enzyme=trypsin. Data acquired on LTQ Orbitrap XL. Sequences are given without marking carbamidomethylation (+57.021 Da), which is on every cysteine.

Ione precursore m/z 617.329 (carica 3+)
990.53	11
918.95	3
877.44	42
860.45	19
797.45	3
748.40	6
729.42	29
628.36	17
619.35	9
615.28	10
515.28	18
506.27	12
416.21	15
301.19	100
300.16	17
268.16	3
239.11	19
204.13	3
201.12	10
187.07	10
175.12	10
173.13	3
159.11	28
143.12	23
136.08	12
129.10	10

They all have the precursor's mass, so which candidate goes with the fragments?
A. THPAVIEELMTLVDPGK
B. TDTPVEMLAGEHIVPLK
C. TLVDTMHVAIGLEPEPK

A, that is, THPAVIEELMTLVDPGK.

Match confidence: confident, 99%
Labelled peaks:
204.13	y2
301.19	y3
416.21	y4
515.28	y5
628.36	y6
729.42	y7
860.45	y8
239.11	b2
506.27	b5
619.35	b6
748.40	b7
877.44	b8
990.53	b9
129.10	y1-H2O
268.16	PAV internal